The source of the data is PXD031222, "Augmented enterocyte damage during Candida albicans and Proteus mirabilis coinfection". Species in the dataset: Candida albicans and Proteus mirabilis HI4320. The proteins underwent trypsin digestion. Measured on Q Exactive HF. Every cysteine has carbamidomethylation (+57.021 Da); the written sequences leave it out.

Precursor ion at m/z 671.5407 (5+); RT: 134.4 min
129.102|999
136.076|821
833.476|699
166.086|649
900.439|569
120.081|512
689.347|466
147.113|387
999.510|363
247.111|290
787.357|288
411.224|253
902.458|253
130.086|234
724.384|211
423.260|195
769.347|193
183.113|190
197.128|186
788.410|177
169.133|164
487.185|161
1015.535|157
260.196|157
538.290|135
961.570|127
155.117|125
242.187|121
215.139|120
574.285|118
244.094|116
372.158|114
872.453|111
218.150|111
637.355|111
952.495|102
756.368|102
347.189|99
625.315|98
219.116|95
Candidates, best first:
* VM(ox)VTSHLGRPTEGEYNEEFSLKPVVDYLK | 0.90
Calculated monoisotopic mass: 3352.6649 Da; Precursor error: +0.6 ppm; Share of listed intensity explained: 52%; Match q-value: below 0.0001; Taxon: Proteus mirabilis; Neutral mass: 3352.667 Da; Residues whose order the peaks leave open: V1-M2, V3-L21, P23-V24
Explained peaks: Imm-F at 120.081 | y1-H2O at 129.102 | y1-NH3 at 130.086 | Imm-Y at 136.076 | y1 at 147.113 | b2-CH4SO at 183.113 | a2 at 219.116 | y2-H2O at 242.187 | b2 at 247.111 | y2 at 260.196 | int PVVD at 411.224 | y3 at 423.260 | y4 at 538.290 | int PVVDY at 574.285 | y5 at 637.355 | y7 at 833.476 | y8 at 961.570
Apparently also in the isolation window: DRVEDATLVLNVGDAVEAK, 3+, precursor 672.02. Ions: y2 at 218.150 | y7 at 689.347 | b7 at 787.357 | y8 at 788.410 | b8 at 900.439 | y9 at 902.458 | b9 at 999.510 | y10 at 1015.535